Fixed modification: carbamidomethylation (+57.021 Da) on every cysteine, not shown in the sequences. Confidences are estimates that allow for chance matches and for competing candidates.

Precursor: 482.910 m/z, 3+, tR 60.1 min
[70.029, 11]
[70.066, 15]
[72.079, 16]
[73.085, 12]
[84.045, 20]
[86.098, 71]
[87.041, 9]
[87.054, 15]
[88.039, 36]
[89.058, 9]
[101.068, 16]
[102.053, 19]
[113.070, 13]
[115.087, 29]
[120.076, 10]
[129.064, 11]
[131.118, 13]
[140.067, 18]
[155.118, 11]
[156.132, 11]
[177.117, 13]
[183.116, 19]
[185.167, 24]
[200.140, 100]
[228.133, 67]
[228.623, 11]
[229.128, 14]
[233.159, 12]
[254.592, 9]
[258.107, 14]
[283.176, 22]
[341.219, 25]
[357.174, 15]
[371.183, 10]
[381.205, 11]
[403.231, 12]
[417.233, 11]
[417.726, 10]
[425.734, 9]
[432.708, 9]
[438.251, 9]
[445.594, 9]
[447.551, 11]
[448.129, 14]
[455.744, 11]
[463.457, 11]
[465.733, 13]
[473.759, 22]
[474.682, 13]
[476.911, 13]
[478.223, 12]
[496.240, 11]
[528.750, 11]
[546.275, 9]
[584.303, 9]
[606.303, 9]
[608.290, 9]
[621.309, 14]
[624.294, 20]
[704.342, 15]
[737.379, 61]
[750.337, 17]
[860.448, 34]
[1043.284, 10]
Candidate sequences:
#1 AADVVQLEGM[+15.9949]LER (0.98)
Modifications: oxidation on M10 | Calculated mass: 1445.7184 Da | Bond coverage: 6 of 12 | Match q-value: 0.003 | Species: Haloferax mediterranei | Neutral mass: 1445.708 Da | Residues the ladder does not order: A1-D3, G9-R13
Explained peaks:
621.309 y5
750.337 y6
496.240 y8 2+
258.107 b3
357.174 b4
584.303 b6
546.275 y4-H2O
115.087 a2
476.911 p-H2O 3+
72.079 Imm-V
84.045 Imm-E-H2O
86.098 Imm-L/I
88.039 Imm-D
102.053 Imm-E

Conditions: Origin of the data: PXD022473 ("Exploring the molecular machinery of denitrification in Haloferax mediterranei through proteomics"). Sample from Haloferax mediterranei ATCC 33500. Proteins were cut into peptides with trypsin. Fragmentation type: CID.